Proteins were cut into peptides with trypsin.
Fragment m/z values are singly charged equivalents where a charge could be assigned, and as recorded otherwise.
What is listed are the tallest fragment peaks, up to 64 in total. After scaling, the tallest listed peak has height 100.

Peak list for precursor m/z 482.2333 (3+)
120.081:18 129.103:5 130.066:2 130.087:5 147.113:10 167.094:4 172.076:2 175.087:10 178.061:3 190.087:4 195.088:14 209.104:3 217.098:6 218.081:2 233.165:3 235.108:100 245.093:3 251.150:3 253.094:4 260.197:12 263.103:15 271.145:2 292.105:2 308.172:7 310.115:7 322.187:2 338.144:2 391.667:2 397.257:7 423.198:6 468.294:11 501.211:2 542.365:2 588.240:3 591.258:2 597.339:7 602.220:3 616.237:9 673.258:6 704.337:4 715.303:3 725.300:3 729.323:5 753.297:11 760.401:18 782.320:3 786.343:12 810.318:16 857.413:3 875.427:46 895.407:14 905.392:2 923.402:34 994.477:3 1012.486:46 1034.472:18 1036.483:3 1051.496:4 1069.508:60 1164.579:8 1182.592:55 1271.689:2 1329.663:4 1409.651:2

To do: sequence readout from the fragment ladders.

The neutral mass is 1443.678 Da for the 3+ precursor at m/z 482.2333.

y ladder as read from the C-terminus, with water plus a proton (19.018) as the base:
y1 147.113: +128.095 = K
y2 260.197: +113.084 = L/I
y3 397.257: +137.060 = H
y4 468.294: +71.037 = A
y5 597.339: +129.045 = E
y6 760.401: +163.062 = Y
y7 875.427: +115.026 = D
y8 1012.486: +137.059 = H
y9 1069.508: +57.022 = G
y10 1182.592: +113.084 = L/I
y11 1329.663: +147.071 = F
From the end of the y ladder to the whole peptide (MH+): 115.02 = D

For the matched peptide, DFLGHDYEAHIK, the calculated mass is 1443.678 Da. The steps do not tell L from I, so the letters chosen there are not shown by the ladders.

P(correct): 0.99
Assignments: imm. F 120.081, y1-H2O 129.103, y1-NH3 130.087, y1 147.113, internal GH-CO 167.094, internal GH 195.088, internal AH 209.104, a2 235.108, b2-H2O 245.093, internal HI 251.150, internal HD 253.094, y2 260.197, b2 263.103, internal LGH 308.172, internal GHD 310.115, internal AHI 322.187, internal EAH 338.144, y3 397.257, internal LGHD 423.198, y4 468.294, internal YEAH 501.211, y5 597.339, y6 760.401, y7-H2O 857.413, y7 875.427, y8-H2O 994.477, y8 1012.486, y9-H2O 1051.496, y9 1069.508, y10-H2O 1164.579, y10 1182.592, y11 1329.663